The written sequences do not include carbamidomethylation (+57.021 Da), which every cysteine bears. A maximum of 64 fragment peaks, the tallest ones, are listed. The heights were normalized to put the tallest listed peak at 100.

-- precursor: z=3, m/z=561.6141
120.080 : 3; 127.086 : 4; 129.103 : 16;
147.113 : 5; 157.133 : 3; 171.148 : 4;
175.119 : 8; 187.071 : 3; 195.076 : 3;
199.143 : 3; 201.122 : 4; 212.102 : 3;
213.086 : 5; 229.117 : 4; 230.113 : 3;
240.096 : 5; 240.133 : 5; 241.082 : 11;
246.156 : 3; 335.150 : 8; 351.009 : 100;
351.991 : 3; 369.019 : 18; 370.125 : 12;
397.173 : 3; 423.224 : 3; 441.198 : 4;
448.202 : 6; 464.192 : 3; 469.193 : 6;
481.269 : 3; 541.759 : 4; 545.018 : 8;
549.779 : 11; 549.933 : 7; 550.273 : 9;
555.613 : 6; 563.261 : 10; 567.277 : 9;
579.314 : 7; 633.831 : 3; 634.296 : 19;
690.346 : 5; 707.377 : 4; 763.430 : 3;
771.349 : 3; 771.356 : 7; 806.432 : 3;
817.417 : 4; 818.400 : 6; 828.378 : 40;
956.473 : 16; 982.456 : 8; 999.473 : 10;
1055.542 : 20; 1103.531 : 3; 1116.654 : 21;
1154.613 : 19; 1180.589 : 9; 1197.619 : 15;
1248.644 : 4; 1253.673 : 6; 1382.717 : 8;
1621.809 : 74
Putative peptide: none found
Neutral mass: 1681.820 Da

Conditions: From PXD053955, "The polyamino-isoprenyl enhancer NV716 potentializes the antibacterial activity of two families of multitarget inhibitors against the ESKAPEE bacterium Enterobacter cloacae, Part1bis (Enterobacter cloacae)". The sample was prepared from Enterobacter cloacae. Experimental condition: strain: ATCC 23355; material: cell lysate; extract: streptavidin enrichment of click-labelled proteins. Digestion: trypsin. What were the spectra measured on? Q Exactive Plus. These are deconvoluted peaks, so an ion of higher charge, the precursor included, can appear at its 1+ m/z.